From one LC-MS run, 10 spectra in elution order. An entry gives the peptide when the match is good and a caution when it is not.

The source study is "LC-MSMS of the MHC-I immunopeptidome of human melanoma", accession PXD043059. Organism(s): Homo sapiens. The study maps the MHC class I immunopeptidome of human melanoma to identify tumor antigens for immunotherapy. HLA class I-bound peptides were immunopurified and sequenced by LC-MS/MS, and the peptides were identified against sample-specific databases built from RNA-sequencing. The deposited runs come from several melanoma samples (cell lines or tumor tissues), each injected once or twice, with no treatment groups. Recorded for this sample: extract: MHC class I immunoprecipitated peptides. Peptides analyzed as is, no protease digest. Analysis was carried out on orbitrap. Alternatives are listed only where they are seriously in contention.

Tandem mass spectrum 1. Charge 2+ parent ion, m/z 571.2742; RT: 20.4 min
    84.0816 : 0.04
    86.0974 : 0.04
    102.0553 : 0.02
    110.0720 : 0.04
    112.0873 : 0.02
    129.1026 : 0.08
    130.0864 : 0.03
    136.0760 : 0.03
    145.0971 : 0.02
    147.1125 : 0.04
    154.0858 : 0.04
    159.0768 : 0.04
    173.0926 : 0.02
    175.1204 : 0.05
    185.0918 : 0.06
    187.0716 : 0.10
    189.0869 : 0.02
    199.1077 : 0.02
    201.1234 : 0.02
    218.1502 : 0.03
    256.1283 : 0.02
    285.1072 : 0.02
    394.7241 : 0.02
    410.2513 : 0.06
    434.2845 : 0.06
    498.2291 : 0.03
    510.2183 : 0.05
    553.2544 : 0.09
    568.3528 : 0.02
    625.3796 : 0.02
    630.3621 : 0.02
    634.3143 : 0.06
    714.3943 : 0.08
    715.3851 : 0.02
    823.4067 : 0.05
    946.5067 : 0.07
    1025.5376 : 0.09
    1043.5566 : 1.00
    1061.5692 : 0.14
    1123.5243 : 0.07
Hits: unknown

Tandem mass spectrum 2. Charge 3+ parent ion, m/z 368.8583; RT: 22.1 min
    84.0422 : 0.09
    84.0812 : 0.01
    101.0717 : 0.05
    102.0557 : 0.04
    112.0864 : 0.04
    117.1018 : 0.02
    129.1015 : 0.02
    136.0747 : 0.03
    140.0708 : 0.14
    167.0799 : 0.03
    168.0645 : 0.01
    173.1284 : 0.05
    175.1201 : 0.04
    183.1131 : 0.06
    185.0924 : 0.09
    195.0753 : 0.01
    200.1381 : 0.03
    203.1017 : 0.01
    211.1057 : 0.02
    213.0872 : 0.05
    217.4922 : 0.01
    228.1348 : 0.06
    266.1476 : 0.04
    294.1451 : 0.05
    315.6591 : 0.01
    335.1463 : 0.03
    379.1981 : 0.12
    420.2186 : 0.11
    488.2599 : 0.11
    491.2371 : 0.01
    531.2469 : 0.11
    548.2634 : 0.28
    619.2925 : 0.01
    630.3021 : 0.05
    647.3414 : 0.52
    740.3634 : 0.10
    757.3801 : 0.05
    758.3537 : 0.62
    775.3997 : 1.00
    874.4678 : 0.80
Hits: no peptide assigned

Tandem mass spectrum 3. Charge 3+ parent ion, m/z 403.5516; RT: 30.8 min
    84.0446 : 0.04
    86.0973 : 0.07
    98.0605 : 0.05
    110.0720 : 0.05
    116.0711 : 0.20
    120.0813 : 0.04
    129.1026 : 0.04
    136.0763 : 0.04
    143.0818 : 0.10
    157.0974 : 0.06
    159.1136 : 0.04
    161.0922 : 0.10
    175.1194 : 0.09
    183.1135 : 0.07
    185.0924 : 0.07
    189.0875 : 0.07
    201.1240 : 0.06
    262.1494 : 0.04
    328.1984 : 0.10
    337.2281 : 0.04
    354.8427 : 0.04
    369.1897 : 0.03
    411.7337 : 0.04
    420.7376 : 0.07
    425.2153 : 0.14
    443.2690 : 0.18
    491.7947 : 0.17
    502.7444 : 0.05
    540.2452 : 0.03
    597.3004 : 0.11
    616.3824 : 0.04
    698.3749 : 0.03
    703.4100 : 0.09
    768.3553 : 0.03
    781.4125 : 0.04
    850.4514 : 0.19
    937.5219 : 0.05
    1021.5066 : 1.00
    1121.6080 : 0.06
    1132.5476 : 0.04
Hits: no confident match

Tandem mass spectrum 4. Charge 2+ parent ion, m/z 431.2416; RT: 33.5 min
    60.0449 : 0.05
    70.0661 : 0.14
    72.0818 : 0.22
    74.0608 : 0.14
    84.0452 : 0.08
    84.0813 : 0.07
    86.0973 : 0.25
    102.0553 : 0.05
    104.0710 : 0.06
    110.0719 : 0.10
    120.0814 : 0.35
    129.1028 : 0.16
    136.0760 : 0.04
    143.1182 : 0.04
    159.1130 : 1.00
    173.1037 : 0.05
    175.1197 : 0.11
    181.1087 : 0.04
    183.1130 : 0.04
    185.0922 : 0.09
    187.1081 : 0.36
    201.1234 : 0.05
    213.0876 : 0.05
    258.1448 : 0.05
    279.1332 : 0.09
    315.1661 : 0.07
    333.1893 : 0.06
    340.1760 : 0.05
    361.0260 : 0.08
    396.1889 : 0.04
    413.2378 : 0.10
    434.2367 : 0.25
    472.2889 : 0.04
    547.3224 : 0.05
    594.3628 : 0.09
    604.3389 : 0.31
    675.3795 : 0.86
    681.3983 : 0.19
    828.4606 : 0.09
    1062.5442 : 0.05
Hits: none found

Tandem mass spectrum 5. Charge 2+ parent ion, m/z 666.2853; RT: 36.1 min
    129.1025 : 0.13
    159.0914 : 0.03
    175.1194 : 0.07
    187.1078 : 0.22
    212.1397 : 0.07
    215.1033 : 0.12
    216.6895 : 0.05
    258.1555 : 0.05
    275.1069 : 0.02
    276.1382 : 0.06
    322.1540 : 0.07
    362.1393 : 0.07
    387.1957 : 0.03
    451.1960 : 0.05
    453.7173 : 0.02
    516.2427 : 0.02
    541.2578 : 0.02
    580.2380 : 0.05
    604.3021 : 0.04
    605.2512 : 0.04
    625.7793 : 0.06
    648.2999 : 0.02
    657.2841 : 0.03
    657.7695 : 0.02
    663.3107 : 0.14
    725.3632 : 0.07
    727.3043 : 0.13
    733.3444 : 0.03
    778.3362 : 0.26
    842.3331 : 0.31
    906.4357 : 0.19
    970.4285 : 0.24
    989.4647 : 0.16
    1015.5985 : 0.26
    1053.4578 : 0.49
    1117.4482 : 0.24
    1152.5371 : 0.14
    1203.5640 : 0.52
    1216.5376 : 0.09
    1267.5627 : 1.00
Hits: no confident match

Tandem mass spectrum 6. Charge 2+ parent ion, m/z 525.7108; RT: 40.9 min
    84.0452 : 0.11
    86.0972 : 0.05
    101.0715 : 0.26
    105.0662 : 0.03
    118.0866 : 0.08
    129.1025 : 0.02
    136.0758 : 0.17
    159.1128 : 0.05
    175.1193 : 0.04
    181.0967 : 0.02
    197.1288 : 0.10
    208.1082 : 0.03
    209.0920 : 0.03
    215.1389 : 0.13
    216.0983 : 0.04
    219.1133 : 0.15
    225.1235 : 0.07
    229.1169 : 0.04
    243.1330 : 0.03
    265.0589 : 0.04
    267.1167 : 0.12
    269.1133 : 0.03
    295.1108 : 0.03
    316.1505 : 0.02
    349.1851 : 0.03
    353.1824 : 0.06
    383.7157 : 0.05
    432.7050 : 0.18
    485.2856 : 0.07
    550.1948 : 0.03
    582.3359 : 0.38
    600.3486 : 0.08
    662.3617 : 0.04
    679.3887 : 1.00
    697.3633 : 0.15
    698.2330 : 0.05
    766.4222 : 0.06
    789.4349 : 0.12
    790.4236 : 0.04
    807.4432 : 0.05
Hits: not identified

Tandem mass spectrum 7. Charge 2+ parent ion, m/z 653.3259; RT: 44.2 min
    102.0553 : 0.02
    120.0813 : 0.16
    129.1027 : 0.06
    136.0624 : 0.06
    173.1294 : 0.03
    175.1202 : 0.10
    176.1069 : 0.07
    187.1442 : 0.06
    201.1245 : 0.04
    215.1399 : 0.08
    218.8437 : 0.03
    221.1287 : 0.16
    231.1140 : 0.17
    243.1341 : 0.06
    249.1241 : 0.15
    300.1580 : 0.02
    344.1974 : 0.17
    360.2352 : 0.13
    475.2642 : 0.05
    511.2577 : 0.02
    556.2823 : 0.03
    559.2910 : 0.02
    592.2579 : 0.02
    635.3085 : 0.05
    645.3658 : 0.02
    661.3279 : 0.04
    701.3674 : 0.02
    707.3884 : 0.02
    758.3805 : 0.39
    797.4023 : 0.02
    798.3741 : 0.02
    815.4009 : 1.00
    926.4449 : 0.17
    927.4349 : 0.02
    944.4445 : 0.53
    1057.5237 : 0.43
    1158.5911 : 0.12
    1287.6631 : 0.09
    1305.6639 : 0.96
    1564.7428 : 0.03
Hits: no reliable match

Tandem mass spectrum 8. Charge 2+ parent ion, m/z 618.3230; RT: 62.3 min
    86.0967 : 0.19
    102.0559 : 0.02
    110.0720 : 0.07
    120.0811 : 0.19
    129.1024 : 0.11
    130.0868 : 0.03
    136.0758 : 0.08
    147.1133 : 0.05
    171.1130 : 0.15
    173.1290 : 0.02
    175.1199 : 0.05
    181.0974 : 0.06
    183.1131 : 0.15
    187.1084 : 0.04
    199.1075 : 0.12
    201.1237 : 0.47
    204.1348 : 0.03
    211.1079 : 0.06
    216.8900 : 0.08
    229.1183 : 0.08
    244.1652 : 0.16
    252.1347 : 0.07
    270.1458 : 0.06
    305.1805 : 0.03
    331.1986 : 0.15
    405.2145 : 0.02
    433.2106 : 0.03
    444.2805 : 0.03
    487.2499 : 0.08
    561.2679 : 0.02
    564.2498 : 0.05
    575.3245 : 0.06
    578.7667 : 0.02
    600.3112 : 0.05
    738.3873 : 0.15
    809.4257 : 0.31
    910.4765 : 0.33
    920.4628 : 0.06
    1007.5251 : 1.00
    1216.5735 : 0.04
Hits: no confident match

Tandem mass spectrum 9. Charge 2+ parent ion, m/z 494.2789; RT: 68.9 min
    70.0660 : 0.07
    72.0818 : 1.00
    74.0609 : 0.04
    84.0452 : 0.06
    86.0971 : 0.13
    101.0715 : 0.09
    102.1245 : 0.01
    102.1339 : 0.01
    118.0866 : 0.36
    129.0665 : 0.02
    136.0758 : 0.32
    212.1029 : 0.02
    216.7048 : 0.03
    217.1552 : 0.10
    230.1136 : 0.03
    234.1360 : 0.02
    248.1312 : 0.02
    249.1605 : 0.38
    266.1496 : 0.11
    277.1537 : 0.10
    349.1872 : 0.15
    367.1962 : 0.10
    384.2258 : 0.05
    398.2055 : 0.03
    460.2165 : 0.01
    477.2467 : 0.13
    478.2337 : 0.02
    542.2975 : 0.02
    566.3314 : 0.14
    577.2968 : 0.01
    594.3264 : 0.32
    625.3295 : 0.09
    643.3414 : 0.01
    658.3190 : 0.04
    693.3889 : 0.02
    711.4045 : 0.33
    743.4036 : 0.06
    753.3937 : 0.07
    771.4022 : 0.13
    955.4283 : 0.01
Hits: no peptide assigned

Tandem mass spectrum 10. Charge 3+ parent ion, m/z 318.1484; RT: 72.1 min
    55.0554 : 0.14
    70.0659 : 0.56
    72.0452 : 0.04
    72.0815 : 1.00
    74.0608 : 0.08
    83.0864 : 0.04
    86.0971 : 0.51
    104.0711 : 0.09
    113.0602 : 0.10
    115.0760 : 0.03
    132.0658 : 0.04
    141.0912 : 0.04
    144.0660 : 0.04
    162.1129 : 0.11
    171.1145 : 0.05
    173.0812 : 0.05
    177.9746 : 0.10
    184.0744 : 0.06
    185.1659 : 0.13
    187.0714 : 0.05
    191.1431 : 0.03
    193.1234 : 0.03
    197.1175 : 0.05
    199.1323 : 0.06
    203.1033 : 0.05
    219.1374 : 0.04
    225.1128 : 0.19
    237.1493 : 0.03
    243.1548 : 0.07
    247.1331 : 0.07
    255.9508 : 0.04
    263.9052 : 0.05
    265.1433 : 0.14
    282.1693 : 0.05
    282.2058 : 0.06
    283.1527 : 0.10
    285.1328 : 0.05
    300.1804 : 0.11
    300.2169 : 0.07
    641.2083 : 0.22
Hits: no peptide assigned